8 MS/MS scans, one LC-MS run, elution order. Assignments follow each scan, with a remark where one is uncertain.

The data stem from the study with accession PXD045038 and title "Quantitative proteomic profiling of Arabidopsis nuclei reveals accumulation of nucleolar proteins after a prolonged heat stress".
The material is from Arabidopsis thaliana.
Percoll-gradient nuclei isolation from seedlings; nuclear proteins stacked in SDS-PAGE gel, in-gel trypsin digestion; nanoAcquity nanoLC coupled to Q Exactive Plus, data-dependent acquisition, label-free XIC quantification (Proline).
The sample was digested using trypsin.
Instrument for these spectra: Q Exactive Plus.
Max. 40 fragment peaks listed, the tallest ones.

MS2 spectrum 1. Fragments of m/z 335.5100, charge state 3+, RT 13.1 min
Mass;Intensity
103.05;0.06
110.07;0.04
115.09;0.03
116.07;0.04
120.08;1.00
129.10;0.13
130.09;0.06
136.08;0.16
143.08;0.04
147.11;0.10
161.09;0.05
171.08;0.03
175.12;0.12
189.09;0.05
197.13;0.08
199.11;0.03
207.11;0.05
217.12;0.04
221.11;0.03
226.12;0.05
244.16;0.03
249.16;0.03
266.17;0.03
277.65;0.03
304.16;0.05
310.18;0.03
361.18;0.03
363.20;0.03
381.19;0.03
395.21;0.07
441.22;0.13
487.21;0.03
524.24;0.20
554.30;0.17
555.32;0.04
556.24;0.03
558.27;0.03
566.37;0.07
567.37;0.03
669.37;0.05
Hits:
#1 ELDDLRDK isolated at M+1, 50%
Precursor neutral mass: 1003.508 Da (M+1 peak)
Peak labels: 129.10 -> y1-H2O, 130.09 -> y1-NH3, 147.11 -> y1, 266.17 -> y4++, 381.19 -> y6++

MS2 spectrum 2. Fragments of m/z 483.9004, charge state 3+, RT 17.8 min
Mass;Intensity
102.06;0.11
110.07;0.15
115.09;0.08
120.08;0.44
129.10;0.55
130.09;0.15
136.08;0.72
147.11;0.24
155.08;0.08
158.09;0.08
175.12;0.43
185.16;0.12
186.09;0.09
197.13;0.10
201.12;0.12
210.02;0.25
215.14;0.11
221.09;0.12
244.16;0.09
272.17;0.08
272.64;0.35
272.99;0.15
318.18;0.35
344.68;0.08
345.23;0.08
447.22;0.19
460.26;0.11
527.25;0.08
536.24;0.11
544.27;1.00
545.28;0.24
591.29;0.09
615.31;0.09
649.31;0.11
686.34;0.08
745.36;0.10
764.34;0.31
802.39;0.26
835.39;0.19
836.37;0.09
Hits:
#1 KYDEIDAAPEE(me)R, 85%
#2 KYDEIDAAPE(me)ER, 5%
Too few site-determining ions to place the modification firmly.
Elemental formula: C62H96N16O24
Precursor neutral mass: 1448.679 Da
Peak labels for the first candidate: 102.06 -> Imm-E, 136.08 -> Imm-Y, 158.09 -> y1-NH3, 175.12 -> y1, 272.64 -> y4++, 318.18 -> y2, 447.22 -> y3, 527.25 -> y4-NH3, 536.24 -> b4, 544.27 -> y4, 615.31 -> y5, 649.31 -> b5, 686.34 -> y6, 764.34 -> b6, 835.39 -> b7

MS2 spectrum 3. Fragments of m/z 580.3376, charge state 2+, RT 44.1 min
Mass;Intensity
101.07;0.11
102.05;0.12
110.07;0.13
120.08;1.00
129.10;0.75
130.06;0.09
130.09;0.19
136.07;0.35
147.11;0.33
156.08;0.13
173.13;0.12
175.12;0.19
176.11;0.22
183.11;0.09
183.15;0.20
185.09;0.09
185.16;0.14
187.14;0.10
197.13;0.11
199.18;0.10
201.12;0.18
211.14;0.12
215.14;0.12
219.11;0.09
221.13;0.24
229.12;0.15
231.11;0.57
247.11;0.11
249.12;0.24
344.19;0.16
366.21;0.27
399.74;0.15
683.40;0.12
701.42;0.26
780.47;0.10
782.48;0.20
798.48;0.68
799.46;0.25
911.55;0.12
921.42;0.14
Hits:
#1 FTLPP(ox)NLTLK, 35%
Precursor neutral mass: 1158.661 Da
Peak labels: 120.08 -> Imm-F, 129.10 -> y1-H2O, 130.09 -> y1-NH3, 147.11 -> y1, 183.15 -> internal LP-CO, 187.14 -> internal TL-CO, 197.13 -> internal TL-H2O, 211.14 -> internal LP, 215.14 -> internal TL, 221.13 -> a2, 231.11 -> b2-H2O, 249.12 -> b2, 344.19 -> b3-H2O, 399.74 -> y7++, 683.40 -> y6-H2O, 701.42 -> y6, 780.47 -> y7-H2O, 798.48 -> y7, 911.55 -> y8

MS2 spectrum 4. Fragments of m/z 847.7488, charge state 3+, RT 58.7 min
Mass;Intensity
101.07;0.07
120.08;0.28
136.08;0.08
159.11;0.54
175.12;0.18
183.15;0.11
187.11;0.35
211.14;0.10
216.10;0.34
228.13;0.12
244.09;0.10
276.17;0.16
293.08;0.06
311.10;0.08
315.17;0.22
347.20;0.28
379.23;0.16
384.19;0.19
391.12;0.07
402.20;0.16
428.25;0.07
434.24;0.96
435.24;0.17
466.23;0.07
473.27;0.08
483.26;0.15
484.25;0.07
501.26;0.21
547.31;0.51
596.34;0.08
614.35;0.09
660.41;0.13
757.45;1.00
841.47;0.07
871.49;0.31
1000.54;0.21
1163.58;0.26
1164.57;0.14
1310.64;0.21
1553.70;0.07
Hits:
#1 SVSQVLNLM(ox)DQFM(diox)ENPLLSATR, 90%
Elemental formula: C107H177N29O38S2
Precursor neutral mass: 2540.225 Da
Peak labels: 101.07 -> Imm-Q, 120.08 -> Imm-F, 159.11 -> a2, 175.12 -> y1, 183.15 -> internal PL-CO, 187.11 -> b2, 211.14 -> internal PL, 216.10 -> internal SQ, 228.13 -> internal QV, 244.09 -> internal DQ, 276.17 -> y2, 293.08 -> internal M(diox)E, 311.10 -> internal FM(diox), 315.17 -> internal VSQ, 347.20 -> y3, 379.23 -> y7++, 384.19 -> b4-H2O, 402.20 -> b4, 428.25 -> internal SQVL, 434.24 -> y4, 473.27 -> a5, 483.26 -> b5-H2O, 484.25 -> b5-NH3, 501.26 -> b5, 547.31 -> y5, 596.34 -> b6-H2O, 614.35 -> b6, 660.41 -> y6, 757.45 -> y7, 841.47 -> b8, 871.49 -> y8, 1000.54 -> y9, 1163.58 -> y10, 1310.64 -> y11, 1553.70 -> y13

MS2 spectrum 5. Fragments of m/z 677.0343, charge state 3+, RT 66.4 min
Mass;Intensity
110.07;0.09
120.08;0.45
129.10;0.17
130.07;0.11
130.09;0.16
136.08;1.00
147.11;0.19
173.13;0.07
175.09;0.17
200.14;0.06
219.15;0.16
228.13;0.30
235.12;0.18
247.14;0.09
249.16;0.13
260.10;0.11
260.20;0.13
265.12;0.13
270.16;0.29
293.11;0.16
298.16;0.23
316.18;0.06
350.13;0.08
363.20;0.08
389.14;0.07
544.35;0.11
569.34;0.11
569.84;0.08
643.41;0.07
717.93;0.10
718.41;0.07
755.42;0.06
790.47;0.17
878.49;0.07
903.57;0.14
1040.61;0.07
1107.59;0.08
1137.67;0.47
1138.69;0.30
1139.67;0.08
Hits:
#1 GGLYEGW(ox)LPHLFVGNLLK, 70%
Precursor neutral mass: 2028.081 Da
Peak labels: 110.07 -> Imm-H, 120.08 -> Imm-F, 129.10 -> y1-H2O, 130.09 -> y1-NH3, 136.08 -> Imm-Y, 147.11 -> y1, 200.14 -> a3, 219.15 -> internal FV-CO, 228.13 -> b3, 235.12 -> internal PH, 247.14 -> internal FV, 260.20 -> y2, 265.12 -> internal YE-CO, 293.11 -> internal YE, 350.13 -> internal YEG, 389.14 -> internal EGW(ox), 544.35 -> y5, 569.34 -> y10++, 643.41 -> y6, 718.41 -> y12-NH3++, 755.42 -> y13++, 790.47 -> y7, 903.57 -> y8, 1040.61 -> y9, 1137.67 -> y10

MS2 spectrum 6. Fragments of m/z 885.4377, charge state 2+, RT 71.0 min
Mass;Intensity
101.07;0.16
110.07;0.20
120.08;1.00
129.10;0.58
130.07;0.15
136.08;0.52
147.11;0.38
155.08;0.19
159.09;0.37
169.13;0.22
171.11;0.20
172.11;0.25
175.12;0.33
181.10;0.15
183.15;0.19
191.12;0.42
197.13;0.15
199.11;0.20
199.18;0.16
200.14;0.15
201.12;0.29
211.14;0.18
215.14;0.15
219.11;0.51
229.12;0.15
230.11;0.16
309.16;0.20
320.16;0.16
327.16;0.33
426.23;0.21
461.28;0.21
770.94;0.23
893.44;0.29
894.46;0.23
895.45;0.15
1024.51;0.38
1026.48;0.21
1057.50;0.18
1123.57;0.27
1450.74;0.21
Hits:
#1 AFTPTQ(deam)VMGMMLSNLK, 70%
#2 AFTPTQVMGMMLSNLK isolated at M+1, 20%
Either deamidation, or the instrument picked a heavier isotope.
Precursor neutral mass: 1768.861 Da
Peak labels for the first candidate: 120.08 -> Imm-F, 129.10 -> y1-H2O, 147.11 -> y1, 191.12 -> a2, 219.11 -> b2, 320.16 -> b3, 461.28 -> y4, 893.44 -> y8, 1024.51 -> y9, 1123.57 -> y10

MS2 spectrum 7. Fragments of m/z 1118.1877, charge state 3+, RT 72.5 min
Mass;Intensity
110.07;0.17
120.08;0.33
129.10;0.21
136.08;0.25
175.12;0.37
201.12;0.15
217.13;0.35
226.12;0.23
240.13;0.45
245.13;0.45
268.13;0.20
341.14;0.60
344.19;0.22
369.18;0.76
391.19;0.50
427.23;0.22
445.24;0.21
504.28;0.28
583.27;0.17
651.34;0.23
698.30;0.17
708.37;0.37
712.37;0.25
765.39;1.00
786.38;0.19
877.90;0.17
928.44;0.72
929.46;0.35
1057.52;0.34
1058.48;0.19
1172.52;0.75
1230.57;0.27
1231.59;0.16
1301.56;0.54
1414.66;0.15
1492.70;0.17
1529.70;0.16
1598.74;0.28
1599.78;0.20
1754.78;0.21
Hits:
#1 N(-nh3)GITPFVTVFHWDTPQDLEDEYGGFLSER, 70%
Precursor neutral mass: 3351.541 Da
Peak labels: 110.07 -> Imm-H, 120.08 -> Imm-F, 136.08 -> Imm-Y, 175.12 -> y1, 201.12 -> internal VT, 217.13 -> internal PF-CO, 226.12 -> internal PQ, 240.13 -> a3, 245.13 -> internal PF, 268.13 -> b3, 369.18 -> b4, 391.19 -> y3, 445.24 -> internal TPFV, 504.28 -> y4, 583.27 -> internal PQDLE, 651.34 -> y5, 698.30 -> internal PQDLED, 708.37 -> y6, 712.37 -> b7, 765.39 -> y7, 877.90 -> y15++, 928.44 -> y8, 1172.52 -> y10, 1301.56 -> y11, 1414.66 -> y12, 1492.70 -> y25++, 1529.70 -> y13, 1598.74 -> b14, 1599.78 -> y27++, 1754.78 -> y15

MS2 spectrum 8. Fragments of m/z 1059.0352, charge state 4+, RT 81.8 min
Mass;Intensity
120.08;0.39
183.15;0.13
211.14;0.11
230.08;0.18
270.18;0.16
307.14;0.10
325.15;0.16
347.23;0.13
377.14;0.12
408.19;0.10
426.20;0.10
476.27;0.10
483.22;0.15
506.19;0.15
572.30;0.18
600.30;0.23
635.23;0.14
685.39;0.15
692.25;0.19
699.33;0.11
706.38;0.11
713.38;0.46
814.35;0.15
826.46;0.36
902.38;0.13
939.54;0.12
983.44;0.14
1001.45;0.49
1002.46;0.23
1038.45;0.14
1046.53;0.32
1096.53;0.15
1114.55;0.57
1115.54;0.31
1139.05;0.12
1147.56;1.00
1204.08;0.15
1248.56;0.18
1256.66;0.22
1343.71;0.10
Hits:
#1 N(deam)GGFEEGPLVLPGSTTGVLIPPFIEDDHSPLPGWMVESLK, 90%
Elemental formula: C194H294N44O60S
Precursor neutral mass: 4232.112 Da
Peak labels: 120.08 -> Imm-F, 183.15 -> internal PL-CO, 211.14 -> internal PL, 230.08 -> b3, 270.18 -> internal GVL, 347.23 -> y3, 377.14 -> b4, 476.27 -> y4, 506.19 -> b5, 635.23 -> b6, 692.25 -> b7, 699.33 -> internal PPFIED, 706.38 -> y6, 902.38 -> b9, 983.44 -> b10-H2O, 1001.45 -> b10, 1046.53 -> y9, 1096.53 -> b11-H2O, 1114.55 -> b11, 1139.05 -> y20-NH3++, 1147.56 -> y20++, 1204.08 -> y21++, 1256.66 -> y11, 1343.71 -> y12